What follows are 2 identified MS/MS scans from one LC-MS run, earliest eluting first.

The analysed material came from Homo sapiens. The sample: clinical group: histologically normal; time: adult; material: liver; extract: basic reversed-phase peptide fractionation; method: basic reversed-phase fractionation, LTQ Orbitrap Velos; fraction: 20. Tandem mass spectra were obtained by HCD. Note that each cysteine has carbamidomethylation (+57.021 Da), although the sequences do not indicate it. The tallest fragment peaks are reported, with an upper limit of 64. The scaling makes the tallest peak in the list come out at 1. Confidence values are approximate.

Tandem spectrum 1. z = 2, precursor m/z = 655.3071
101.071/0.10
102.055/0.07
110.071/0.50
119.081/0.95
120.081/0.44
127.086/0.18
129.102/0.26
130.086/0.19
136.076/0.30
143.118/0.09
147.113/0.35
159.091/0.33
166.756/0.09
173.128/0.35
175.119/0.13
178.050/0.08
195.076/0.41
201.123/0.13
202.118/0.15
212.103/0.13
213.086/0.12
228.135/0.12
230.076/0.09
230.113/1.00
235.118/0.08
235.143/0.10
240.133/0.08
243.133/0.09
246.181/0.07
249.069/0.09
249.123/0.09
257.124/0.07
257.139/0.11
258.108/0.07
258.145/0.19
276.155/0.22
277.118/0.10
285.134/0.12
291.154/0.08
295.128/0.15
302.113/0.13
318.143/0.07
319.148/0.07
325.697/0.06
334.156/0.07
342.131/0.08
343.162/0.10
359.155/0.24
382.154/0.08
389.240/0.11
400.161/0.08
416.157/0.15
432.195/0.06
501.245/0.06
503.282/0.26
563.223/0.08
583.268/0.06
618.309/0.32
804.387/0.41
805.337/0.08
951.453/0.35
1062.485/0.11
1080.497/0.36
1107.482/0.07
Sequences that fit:
1) TQEFWDNLEK [confident]
Chemical formula: C59H84N14O20 | Error: +0.8 ppm | Measured neutral mass: 1308.600 Da | Order not shown by the fragments: T1-Q2
Peaks accounted for:
147.113,y1
276.155,y2
389.240,y3
503.282,y4
618.309,y5
804.387,y6
951.453,y7
1080.497,y8
230.113,b2
359.155,b3
129.102,y1-18
130.086,y1-17
258.145,y2-18
1062.485,y8-18
212.103,b2-18
213.086,b2-17
342.131,b3-17
202.118,a2
228.135,int NL
230.076,int DN
243.133,int LE
249.123,int EF-28
258.108,int QE
277.118,int EF
302.113,int WD
334.156,int FW
343.162,int DNL
416.157,int WDN
563.223,int FWDN
101.071,immonium Q
102.055,immonium E
120.081,immonium F
159.091,immonium W

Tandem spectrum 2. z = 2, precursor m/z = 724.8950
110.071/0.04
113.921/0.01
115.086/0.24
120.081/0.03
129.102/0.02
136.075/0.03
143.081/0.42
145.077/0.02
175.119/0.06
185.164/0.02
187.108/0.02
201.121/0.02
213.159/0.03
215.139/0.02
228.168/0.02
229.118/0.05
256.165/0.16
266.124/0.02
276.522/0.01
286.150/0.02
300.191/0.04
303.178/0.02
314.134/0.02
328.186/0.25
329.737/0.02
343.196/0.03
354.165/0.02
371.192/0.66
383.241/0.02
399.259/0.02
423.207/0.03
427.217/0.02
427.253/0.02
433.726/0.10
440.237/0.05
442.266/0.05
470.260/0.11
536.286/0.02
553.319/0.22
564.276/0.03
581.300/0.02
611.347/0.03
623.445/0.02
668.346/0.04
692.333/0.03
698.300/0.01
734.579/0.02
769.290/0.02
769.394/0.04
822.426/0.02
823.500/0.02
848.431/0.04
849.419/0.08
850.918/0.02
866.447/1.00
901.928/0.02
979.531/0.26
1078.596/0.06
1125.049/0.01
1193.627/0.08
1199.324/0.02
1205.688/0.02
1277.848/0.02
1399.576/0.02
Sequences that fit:
1) [Carbamyl]-VLDVIPTDIHQR [confident]
Chemical formula: C63H105N19O20 | Error: -2.0 ppm | Measured neutral mass: 1447.775 Da | Order not shown by the fragments: none
Peaks accounted for:
175.119,y1
303.178,y2
440.237,y3
553.319,y4
668.346,y5
769.394,y6
866.447,y7
433.726,y7(2+)
979.531,y8
1078.596,y9
1193.627,y10
143.081,b1
256.165,b2
371.192,b3
470.260,b4
286.150,y2-17
423.207,y3-17
848.431,y7-18
849.419,y7-17
115.086,a1
228.168,a2
343.196,a3
442.266,a4
185.164,int VI-28
201.121,int LD-28
213.159,int VI
229.118,int LD
266.124,int HQ
314.134,int PTD
328.186,int LDV
427.217,int IPTD
564.276,int PTDIH
692.333,int PTDIHQ
110.071,immonium H